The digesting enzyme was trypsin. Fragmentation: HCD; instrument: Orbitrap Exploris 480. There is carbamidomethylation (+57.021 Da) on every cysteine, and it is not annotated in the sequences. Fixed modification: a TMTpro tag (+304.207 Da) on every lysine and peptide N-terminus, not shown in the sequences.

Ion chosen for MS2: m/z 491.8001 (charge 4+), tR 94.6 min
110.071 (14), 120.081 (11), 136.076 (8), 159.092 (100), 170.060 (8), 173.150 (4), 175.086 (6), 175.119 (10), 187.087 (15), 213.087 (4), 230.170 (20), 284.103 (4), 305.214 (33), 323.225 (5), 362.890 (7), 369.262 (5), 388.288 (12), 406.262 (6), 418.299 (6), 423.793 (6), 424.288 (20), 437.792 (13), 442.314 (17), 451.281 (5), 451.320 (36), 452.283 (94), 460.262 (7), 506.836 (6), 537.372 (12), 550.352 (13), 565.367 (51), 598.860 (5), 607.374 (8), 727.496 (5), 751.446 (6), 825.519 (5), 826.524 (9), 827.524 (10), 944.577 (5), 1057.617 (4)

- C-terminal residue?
  K (lysine).

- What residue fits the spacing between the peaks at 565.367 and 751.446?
  Difference 186.079, in line with tryptophan (W) (residue mass 186.079).

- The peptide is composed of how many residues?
  Residues: 8.

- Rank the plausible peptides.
  FIWNSEKK
Est. probability: 99%

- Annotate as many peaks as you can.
  120.081 Imm-F
159.092 Imm-W
305.214 tag ion
424.288 a1
442.314 y2(2+)
451.320 y1
452.283 b1
506.836 y3(2+)
537.372 a2
550.352 y4(2+)
565.367 b2
598.860 y5-NH3(2+)
607.374 y5(2+)
751.446 b3